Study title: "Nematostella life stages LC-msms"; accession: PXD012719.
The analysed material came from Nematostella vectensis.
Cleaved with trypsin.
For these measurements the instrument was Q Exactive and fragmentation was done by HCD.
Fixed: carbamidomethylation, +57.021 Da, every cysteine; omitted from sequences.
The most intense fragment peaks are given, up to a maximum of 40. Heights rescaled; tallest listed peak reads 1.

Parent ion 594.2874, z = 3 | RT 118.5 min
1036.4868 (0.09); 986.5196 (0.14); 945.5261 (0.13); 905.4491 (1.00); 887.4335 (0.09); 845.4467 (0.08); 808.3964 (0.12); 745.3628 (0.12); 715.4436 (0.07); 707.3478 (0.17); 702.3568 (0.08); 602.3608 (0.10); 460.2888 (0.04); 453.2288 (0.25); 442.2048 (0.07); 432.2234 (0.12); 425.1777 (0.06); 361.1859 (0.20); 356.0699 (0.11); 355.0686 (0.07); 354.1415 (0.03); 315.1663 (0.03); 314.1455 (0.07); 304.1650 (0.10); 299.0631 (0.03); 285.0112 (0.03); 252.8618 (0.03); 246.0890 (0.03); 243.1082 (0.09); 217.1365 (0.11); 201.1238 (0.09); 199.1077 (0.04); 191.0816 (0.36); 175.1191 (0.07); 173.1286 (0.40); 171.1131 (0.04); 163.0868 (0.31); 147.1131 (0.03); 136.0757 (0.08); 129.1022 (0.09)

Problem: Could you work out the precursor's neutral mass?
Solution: Neutral mass: 1779.840 Da; formula: (m/z − 1.00728) × 3.

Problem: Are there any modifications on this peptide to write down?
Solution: Yes. What should be reported: carbamylation on the N-terminus.

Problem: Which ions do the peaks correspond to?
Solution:
163.0868 → a1
171.1131 → internal LG
175.1191 → y1
191.0816 → b1
199.1077 → internal PT
243.1082 → internal AGN
304.1650 → b2
314.1455 → internal AAGN
361.1859 → b3
432.2234 → b4
453.2288 → y8^2
460.2888 → y4
707.3478 → y6
745.3628 → b8
808.3964 → y7
887.4335 → y8-H2O
905.4491 → y8
1036.4868 → y9

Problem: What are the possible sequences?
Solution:
#1 [Carbamyl]-FLGAAGNAMPTSCVSVR (probable, 90%)

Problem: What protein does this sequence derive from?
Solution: UMOD/GP2/OIT3-like D8C domain-containing protein (NEMVEDRAFT_v1g239786, A7RPI5), residues 474 to 490.

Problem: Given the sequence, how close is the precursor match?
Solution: m/z calculated: 594.2872. Resulting error: +0.4 ppm.

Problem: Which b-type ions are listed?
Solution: b1, b2, b3, b4 and b8.

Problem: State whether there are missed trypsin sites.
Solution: Zero missed sites.